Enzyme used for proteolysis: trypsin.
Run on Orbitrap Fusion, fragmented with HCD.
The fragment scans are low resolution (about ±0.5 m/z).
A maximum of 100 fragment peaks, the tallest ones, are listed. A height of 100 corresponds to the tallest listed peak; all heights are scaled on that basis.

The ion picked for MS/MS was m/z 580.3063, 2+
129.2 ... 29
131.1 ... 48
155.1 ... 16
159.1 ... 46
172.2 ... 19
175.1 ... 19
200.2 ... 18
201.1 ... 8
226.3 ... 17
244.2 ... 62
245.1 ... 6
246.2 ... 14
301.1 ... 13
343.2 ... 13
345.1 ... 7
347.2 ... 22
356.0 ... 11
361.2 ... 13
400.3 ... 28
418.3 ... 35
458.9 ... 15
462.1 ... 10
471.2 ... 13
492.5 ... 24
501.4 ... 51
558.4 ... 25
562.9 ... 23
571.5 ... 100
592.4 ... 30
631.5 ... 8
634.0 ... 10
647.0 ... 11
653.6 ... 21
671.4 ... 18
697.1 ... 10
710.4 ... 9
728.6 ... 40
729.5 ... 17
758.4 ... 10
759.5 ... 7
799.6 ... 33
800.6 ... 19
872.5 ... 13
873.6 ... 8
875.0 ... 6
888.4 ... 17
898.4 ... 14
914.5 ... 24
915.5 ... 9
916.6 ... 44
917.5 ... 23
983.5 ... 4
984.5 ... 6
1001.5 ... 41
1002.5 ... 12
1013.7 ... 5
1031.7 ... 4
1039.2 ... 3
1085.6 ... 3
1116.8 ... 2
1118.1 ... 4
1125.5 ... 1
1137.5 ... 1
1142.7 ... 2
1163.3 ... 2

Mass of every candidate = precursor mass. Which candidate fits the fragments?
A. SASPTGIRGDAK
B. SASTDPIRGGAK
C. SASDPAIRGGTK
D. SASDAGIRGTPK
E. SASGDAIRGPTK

D, which is SASDAGIRGTPK. Matches among the b and y ions: 8 for A, 10 for B, 10 for C, 17 for D and 11 for E.

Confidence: 99%
Assigned peaks:
y1-H2O 129.2
a2 131.1
b2 159.1
y2-H2O 226.3
y2 244.2
b3 246.2
b4-H2O 343.2
y3 345.1
b4 361.2
y8++ 400.3
b10++ 458.9
b6-H2O 471.2
y10++ 501.4
y5 558.4
parent-H2O++ 571.5
y6 671.4
y7-H2O 710.4
y7 728.6
y7 isotope 729.5
b8 758.4
y8 799.6
y8 isotope 800.6
a10 888.4
b10-H2O 898.4
y9 914.5
y9 isotope 915.5
b10 916.6
b10 isotope 917.5
y10-H2O 983.5
y10-NH3 984.5
y10 1001.5
y10 isotope 1002.5
b11 1013.7